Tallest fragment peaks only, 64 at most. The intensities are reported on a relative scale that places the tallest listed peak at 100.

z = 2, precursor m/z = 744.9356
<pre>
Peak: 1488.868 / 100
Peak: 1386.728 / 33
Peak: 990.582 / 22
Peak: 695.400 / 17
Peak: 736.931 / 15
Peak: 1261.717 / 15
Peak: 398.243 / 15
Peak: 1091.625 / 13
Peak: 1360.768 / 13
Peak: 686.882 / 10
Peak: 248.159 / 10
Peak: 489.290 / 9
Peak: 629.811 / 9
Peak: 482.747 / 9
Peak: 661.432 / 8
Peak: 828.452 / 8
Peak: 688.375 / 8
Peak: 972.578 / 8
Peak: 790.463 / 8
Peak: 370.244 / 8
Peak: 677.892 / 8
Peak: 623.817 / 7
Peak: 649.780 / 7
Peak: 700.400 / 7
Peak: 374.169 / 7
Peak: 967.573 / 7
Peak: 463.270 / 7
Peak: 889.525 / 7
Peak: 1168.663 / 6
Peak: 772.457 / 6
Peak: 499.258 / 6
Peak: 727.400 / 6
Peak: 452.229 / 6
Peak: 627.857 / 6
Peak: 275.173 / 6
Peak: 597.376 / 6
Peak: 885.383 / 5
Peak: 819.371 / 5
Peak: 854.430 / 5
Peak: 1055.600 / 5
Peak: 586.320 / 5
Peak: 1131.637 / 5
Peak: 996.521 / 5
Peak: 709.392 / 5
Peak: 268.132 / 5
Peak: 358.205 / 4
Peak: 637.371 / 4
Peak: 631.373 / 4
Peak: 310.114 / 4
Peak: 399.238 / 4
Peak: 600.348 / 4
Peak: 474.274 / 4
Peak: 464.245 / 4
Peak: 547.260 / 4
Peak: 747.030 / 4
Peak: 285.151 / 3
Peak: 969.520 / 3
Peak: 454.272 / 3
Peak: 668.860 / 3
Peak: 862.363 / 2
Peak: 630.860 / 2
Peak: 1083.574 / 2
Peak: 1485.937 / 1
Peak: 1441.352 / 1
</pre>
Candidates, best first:
  VQGITTVETATIKK	99%
Formula: C65H117N17O22 | Error: +0.5 ppm | Share of listed intensity explained: 47% | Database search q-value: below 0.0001 | Source protein: Outer membrane receptor proteins, mostly Fe transport (SAMN05444388_10399, A0A1M5KK44) | Taxon: Flavobacterium johnsoniae | Neutral mass: 1487.857 Da | Order not shown by the fragments: T9-K14
Peak labels:
b3-17	268.13
b3	285.15
a4	370.24
b4	398.24
y12^2+	631.37
y6	661.43
y13-17^2+	686.88
y13^2+	695.40
y7-18	772.46
y7	790.46
b8	828.45
y8	889.53
y9-18	972.58
y9	990.58
b11-18	1083.57
y10	1091.63
y12	1261.72
prec	1488.87

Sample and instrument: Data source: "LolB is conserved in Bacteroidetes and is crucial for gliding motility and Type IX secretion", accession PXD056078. Taxon: Flavobacterium johnsoniae. Proteins were subjected to digestion with trypsin. The spectra were recorded on timsTOF Pro.